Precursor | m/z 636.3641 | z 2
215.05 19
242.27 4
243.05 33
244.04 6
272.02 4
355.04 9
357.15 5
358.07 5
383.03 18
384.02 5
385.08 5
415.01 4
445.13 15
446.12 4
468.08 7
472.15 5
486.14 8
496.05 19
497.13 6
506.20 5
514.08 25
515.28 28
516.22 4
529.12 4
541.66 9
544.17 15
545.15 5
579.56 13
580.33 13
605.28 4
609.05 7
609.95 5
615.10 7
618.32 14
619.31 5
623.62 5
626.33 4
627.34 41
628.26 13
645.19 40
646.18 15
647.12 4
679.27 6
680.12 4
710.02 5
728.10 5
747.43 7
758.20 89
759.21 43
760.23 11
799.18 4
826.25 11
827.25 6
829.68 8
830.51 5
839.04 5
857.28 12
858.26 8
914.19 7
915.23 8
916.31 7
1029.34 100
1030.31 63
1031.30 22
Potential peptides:
1. LEN[+0.9840]GVLTVNLAK (fairly high)
Calculated mass: 1270.7133 Da
Bonds covered: 7 of 11
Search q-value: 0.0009
Measured neutral mass: 1270.714 Da
Peak labels: {"a2": 215.05, "b2": 243.05, "b4": 415.01, "y4": 445.13, "y4 iso1": 446.12, "a5": 486.14, "b5-H2O": 496.05, "b5": 514.08, "y10++": 515.28, "y5": 544.17, "y5 iso1": 545.15, "y11++": 579.56, "b6-H2O": 609.05, "p-H2O++": 627.34, "y6": 645.19, "y6 iso1": 646.18, "b7": 728.10, "y7": 758.20, "y7 iso1": 759.21, "y8": 857.28, "y8 iso1": 858.26, "y10": 1029.34, "y10 iso1": 1030.31}

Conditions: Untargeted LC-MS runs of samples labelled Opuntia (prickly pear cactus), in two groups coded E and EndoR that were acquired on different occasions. Cleavage enzyme: trypsin. Ions fragmented via CID. Fragment masses are of low resolution, good to about 0.5 m/z.